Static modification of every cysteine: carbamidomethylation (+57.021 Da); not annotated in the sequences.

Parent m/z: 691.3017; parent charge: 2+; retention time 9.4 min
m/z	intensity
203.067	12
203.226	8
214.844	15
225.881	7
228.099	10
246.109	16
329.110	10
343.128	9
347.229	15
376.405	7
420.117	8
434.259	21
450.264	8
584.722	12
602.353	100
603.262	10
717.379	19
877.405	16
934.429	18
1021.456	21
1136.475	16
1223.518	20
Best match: SASDSGCDPASK(lac)K (prob. 85%)
Molecular formula: C53H88N16O25S; Mass error: +4.4 ppm; Share of listed intensity explained: 82%; Protein: Lysine-specific demethylase 3B (KDM3B, Q7LBC6); Location: 289-301; Species: Homo sapiens; Neutral mass: 1380.589 Da; Residues whose order the peaks leave open: S1-A2, P9-A10, K12-K13
Fragment annotation:
347.229,y2
434.259,y3
602.353,y5
717.379,y6
877.405,y7
934.429,y8
1021.456,y9
1136.475,y10
1223.518,y11
246.109,b3
603.262,y11-H2O 2+
228.099,b3-H2O
343.128,b4-H2O
203.067,int. SD
420.117,int. DSGC

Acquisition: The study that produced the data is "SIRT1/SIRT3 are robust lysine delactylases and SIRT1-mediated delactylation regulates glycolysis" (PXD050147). The sample analysed here came from Homo sapiens. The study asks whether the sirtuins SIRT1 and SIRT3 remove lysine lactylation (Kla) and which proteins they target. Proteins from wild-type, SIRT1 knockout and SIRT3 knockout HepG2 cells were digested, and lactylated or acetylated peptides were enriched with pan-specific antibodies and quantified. Experimental condition: strain: HepG2; material: cells; health: hepatoblastoma; genotype: wild type; extract: lysine lactylation peptide enrichment (pan anti-Kla). Protease for the digest: trypsin. Instrument used: Q Exactive HF. Fragmentation used: HCD.